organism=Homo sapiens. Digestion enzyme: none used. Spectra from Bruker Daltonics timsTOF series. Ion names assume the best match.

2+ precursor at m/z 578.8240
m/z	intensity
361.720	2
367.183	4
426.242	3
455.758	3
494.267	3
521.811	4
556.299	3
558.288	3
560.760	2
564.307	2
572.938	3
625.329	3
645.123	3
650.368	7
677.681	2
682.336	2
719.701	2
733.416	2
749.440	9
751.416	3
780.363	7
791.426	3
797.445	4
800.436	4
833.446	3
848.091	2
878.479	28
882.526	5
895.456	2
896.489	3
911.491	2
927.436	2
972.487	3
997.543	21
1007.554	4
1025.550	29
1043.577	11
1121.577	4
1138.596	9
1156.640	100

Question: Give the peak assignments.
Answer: {"y(6)": 800.436, "b(5)": 650.368, "b(6) +V": 749.440, "b(7) +E": 878.479, "b(8) +F": 1025.550, "y(7)-H2O(2+)": 455.758, "a(8)": 997.543, "precursor": 1156.640}

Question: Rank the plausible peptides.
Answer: DLKRHVEFL [firm]

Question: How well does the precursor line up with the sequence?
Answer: With a calculated m/z of 578.8273, the error comes to -5.7 ppm.

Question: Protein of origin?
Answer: Nuclear receptor-binding factor 2 (NRBF2, Q96F24), residues 177 to 185.

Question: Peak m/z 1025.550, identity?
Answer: What appears at m/z 1025.550 is b(8), namely the first 8 residues (DLKRHVEF), charge 1+.